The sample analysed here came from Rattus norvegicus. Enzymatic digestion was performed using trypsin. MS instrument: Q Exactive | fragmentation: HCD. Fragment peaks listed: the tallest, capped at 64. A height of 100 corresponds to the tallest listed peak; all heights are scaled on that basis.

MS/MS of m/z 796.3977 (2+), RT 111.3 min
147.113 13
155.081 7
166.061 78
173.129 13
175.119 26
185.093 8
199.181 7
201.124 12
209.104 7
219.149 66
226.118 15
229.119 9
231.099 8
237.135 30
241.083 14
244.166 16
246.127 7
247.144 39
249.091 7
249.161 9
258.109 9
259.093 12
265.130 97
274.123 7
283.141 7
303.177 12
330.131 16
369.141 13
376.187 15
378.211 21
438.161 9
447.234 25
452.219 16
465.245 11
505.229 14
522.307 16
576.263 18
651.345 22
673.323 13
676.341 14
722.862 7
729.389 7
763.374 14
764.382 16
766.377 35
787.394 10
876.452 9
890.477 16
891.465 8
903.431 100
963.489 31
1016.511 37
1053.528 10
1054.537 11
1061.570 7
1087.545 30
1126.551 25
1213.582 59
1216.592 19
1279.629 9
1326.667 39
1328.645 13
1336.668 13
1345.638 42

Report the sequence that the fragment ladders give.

Precursor m/z 796.3977, charge 2+, neutral mass 1590.781 Da.

The y ions, taken from the C-terminus, build up from water plus a proton (19.018):
y1 175.119: +156.101 = R
y(n) 522.307: +347.188 = a gap (residues unknown)
y(n) 651.345: +129.038 = E
y(n) 766.377: +115.032 = D
y(n) 903.431: +137.054 = H
y(n) 1016.511: +113.080 = L/I
y(n) 1087.545: +71.034 = A
y(n) 1216.592: +129.047 = E
y(n) 1345.638: +129.046 = E
Difference between MH+ and the last y ion: 246.15 = possibly F + V (order not shown)

Reading the b ions from the N-terminus, with a proton (1.007) as the start:
b2 247.144: +246.137 = possibly F + V (order not shown)
b3 376.187: +129.043 = E
b4 505.229: +129.042 = E
b5 576.263: +71.034 = A

Sequence with mass gaps: [246.137]EEALHDE[347.188]R. L = Leu or Ile.

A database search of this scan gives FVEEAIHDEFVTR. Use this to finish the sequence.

The gap of 246.137 is FV, calculated 246.137.
The gap of 347.188 is FVT, calculated 347.185.
The peptide's calculated mass is 1590.768 Da.

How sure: 90%
Matched peaks: 175.12: y1, 219.15: a2, 247.14: b2, 330.13: EEA internal, 376.19: b3, 452.22: y7^2+, 505.23: b4, 522.31: y4, 576.26: b5, 651.35: y5, 673.32: y11^2+, 722.86: y12^2+, 766.38: y6, 787.39: precursor-H2O^2+, 903.43: y7, 1016.51: y8, 1087.55: y9, 1216.59: y10, 1345.64: y11